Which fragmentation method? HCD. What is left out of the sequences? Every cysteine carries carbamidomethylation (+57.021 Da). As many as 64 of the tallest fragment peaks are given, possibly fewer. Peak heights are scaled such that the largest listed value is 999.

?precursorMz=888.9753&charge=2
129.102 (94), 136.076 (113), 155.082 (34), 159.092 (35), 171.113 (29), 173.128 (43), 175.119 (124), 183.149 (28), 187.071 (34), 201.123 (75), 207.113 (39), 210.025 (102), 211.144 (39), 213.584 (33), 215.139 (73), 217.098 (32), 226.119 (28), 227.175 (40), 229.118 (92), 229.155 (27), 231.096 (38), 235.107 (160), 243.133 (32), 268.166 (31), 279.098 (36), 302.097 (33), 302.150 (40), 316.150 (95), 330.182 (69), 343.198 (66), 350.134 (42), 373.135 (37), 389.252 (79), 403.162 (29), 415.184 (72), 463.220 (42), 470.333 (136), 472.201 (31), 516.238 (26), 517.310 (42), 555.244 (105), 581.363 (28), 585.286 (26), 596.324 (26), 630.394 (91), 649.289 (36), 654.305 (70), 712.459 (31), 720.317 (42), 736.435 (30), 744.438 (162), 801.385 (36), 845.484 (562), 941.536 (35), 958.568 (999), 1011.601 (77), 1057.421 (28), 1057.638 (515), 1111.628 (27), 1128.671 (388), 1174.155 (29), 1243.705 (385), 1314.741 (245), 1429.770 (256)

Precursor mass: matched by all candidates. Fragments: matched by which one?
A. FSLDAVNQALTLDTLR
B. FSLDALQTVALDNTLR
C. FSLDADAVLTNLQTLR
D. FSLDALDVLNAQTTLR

Select C (FSLDADAVLTNLQTLR). Matched ions (b and y): 7 for A, 7 for B, 16 for C and 7 for D.

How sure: confident
Fragment ions: [(175.119, "y1 +R"), (389.252, "y3 +TL"), (517.310, "y4 +Q"), (630.394, "y5 +L"), (744.438, "y6 +N"), (845.484, "y7 +T"), (958.568, "y8 +L"), (1057.638, "y9 +V"), (1128.671, "y10 +A"), (1243.705, "y11 +D"), (1314.741, "y12 +A"), (1429.770, "y13 +D"), (235.107, "b2 +FS"), (463.220, "b4 +LD"), (649.289, "b6 +AD"), (720.317, "b7 +A"), (941.536, "y8-NH3"), (217.098, "b2-H2O"), (330.182, "b3-H2O"), (801.385, "b8-H2O"), (207.113, "a2"), (171.113, "int(AV)"), (173.128, "int(SL-CO)"), (187.071, "int(DA)"), (201.123, "int(SL)"), (215.139, "int(LT)"), (229.118, "int(LD)"), (302.097, "int(DAD)"), (316.150, "int(SLD)"), (343.198, "int(LQT)"), (373.135, "int(DADA)"), (415.184, "int(LDAD)")]